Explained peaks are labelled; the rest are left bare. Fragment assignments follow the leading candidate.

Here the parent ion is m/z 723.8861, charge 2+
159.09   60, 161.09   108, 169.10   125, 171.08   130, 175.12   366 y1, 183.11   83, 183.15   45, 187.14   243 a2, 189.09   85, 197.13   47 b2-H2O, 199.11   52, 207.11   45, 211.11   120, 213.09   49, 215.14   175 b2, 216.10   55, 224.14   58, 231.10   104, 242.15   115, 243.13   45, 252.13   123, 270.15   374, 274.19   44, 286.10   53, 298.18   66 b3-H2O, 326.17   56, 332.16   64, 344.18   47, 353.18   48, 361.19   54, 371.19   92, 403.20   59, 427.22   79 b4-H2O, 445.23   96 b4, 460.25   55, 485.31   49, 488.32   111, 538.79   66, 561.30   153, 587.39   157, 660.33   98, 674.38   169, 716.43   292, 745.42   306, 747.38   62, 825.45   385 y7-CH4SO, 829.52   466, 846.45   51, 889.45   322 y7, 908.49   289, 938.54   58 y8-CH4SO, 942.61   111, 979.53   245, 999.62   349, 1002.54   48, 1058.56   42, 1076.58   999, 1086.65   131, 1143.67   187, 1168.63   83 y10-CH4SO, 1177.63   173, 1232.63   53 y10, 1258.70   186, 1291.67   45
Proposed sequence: TLTELPLEDIM(ox)R [90%]
Elemental formula: C62H107N15O22S
Calculated monoisotopic mass: 1445.7436 Da
Precursor mass error: +9.7 ppm
Intensity explained: 22%
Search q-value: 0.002
Measured neutral mass: 1445.758 Da
Order not shown by the fragments: T1-L2, T3-E4, P6-M11

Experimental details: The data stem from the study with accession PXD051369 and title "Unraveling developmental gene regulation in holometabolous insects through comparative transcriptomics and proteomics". The specimen is from Bombyx mori. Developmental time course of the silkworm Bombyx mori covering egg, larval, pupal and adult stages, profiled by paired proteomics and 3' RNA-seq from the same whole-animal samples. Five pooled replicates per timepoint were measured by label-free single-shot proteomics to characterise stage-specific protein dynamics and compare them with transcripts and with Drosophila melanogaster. Sample conditions: material: whole animal; time: pupa, day 3 post-pupation; stage: pupa. enzyme=trypsin. Spectra from Orbitrap Exploris 480, fragmentation method HCD.